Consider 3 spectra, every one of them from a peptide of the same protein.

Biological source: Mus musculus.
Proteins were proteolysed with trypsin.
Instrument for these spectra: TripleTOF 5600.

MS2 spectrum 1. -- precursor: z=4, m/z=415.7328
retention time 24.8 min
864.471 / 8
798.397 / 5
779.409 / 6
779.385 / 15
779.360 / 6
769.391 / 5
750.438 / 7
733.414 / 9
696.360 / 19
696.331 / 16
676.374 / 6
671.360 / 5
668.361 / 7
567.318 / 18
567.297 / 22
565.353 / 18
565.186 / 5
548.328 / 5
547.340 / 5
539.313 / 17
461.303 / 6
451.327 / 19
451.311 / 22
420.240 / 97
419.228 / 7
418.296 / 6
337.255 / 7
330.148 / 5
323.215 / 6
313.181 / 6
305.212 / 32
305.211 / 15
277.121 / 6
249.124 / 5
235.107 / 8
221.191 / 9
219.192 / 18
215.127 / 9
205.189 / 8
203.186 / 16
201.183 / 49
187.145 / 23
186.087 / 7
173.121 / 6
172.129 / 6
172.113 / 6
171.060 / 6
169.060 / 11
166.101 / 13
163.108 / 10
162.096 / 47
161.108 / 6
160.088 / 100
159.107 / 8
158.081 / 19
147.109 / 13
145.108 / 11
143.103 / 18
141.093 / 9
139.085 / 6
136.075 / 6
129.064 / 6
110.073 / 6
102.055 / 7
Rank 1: [+304.2054]-DFETIGQNK[+304.2054] - very strong, 99%
Ions assigned: 420.240 -> b1, 305.212 -> cleaved tag, 451.311 -> y1, 696.360 -> b3, 565.353 -> y2, 567.318 -> b2, 539.313 -> a2, 779.385 -> b4-H2O, 733.414 -> y4-NH3, 102.055 -> imm E, 668.361 -> a3, 750.438 -> y4, 548.328 -> y2-NH3

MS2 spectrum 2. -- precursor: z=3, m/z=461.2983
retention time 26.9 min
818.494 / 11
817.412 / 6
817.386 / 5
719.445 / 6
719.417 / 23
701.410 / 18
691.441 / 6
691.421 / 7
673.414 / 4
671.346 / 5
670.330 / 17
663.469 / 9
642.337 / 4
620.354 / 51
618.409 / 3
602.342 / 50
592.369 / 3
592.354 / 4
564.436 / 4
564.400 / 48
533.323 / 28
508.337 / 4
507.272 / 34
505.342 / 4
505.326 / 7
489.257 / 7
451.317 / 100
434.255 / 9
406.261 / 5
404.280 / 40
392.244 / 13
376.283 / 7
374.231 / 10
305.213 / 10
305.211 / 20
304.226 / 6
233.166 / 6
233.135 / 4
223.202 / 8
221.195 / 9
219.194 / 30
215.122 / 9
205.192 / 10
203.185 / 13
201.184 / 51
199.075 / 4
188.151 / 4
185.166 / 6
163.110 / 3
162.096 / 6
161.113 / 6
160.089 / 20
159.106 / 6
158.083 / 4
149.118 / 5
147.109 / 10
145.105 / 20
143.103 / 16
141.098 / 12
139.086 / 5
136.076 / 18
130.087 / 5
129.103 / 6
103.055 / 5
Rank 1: [+304.2054]-VESVVIK[+304.2054] - very strong, 99%
Ions assigned: 451.317 -> y1, 620.354 -> b3, 602.342 -> b3-H2O, 564.400 -> y2, 404.280 -> b1, 533.323 -> b2, 719.417 -> b4, 305.211 -> cleaved tag, 701.410 -> b4-H2O, 818.494 -> b5, 663.469 -> y3, 376.283 -> a1, 505.326 -> a2, 691.441 -> precursor 2+, 592.354 -> a3

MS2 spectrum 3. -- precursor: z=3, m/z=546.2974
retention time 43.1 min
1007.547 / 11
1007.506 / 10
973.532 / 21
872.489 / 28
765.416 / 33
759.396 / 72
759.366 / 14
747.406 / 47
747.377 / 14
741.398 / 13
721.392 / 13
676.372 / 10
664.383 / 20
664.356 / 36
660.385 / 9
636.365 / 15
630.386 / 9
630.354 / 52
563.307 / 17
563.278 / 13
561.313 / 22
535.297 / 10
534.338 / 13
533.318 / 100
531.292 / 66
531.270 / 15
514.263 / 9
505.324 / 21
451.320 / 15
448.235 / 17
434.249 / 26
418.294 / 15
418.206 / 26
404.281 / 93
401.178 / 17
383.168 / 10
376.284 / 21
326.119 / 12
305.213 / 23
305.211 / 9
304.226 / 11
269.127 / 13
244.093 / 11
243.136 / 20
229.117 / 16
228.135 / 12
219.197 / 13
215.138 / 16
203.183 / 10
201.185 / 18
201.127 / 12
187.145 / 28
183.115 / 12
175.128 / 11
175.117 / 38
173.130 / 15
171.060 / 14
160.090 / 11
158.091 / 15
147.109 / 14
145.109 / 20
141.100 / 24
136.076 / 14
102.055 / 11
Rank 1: [+304.2054]-VEMTLEVLNER - very strong, 99%
Ions assigned: 533.318 -> b2, 404.281 -> b1, 759.396 -> y6, 531.292 -> y4, 630.354 -> y5, 747.406 -> b4-H2O, 175.117 -> y1, 664.356 -> b3, 765.416 -> b4, 187.145 -> internal TL-CO, 872.489 -> y7, 418.206 -> y3, 305.213 -> cleaved tag, 376.284 -> a1, 505.324 -> a2, 973.532 -> y8, 243.136 -> internal LE, 401.178 -> y3-NH3, 215.138 -> internal TL, 229.117 -> internal EV, 636.365 -> a3, 158.091 -> y1-NH3, 741.398 -> y6-H2O, 228.135 -> internal LN, 1007.547 -> b6, 244.093 -> internal NE, 102.055 -> imm E, 514.263 -> y4-NH3

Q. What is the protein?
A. Myoferlin (Myof, Q69ZN7).